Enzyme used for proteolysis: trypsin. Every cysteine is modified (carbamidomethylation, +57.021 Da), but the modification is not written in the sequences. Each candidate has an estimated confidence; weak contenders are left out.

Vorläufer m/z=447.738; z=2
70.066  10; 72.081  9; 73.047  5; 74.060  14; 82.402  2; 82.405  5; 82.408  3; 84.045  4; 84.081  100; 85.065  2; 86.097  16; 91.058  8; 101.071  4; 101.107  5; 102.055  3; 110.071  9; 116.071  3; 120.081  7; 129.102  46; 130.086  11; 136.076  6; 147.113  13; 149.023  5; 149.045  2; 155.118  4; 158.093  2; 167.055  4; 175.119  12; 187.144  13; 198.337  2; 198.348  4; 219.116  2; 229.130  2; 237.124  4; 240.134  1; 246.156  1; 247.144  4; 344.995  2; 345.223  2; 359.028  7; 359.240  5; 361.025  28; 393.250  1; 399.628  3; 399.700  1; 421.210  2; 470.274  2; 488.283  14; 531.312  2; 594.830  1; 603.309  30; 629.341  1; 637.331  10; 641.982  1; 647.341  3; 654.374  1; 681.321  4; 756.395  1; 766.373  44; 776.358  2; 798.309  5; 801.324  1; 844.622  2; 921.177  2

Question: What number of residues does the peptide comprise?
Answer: 7 residues in total.

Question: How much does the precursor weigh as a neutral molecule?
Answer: 893.461 Da, obtained as 2 × (m/z − 1.00728).

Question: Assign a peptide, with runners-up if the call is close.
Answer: KYDELAR
Match probability: 0.99

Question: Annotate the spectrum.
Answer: 84.045 is E-H2O immonium | 84.081 is K-NH3 immonium | 86.097 is L/I immonium | 101.107 is a(1) | 102.055 is E immonium | 136.076 is Y immonium | 158.093 is y(1)-NH3 | 175.119 is y(1) | 229.130 is y(2)-NH3 | 246.156 is y(2) | 359.240 is y(3) | 470.274 is y(4)-H2O | 488.283 is y(4) | 603.309 is y(5) | 766.373 is y(6)